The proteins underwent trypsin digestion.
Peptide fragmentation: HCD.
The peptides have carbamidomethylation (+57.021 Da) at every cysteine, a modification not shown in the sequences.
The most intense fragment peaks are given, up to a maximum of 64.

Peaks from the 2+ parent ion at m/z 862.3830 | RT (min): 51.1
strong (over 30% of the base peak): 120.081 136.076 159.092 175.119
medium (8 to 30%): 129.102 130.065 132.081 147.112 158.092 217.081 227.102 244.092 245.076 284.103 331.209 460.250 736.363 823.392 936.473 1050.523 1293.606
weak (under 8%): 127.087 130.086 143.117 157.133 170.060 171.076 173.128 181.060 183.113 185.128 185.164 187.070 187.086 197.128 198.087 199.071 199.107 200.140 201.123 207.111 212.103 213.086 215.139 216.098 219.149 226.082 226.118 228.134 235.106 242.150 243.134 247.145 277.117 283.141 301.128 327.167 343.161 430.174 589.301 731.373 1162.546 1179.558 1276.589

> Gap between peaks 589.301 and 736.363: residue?
With a residue mass of 147.068, phenylalanine (F) matches the gap of 147.062.

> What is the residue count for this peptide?
14 residues long.

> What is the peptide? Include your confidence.
1. DEWNENLSFEEGVR (0.99)

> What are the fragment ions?
120.081 = immonium F, 158.092 = y1-NH3, 159.092 = immonium W, 173.128 = int. LS-CO, 175.119 = y1, 183.113 = int. LS-H2O, 187.070 = int. EG, 200.140 = int. NL-CO, 201.123 = int. LS, 207.111 = int. SF-CO, 216.098 = int. NE-CO, 217.081 = a2, 226.082 = int. NE-H2O, 228.134 = int. NL, 235.106 = int. SF, 244.092 = int. NE, 245.076 = b2, 277.117 = int. FE, 301.128 = int. WN, 331.209 = y3, 430.174 = int. EWN, 460.250 = y4, 589.301 = y5, 736.363 = y6, 823.392 = y7, 936.473 = y8, 1050.523 = y9, 1162.546 = y10-NH3, 1179.558 = y10, 1276.589 = y11-NH3, 1293.606 = y11

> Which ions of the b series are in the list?
b2.

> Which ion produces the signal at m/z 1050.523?
mz=1050.523; ion=y9; description=the last 9 residues (NLSFEEGVR), charge 1+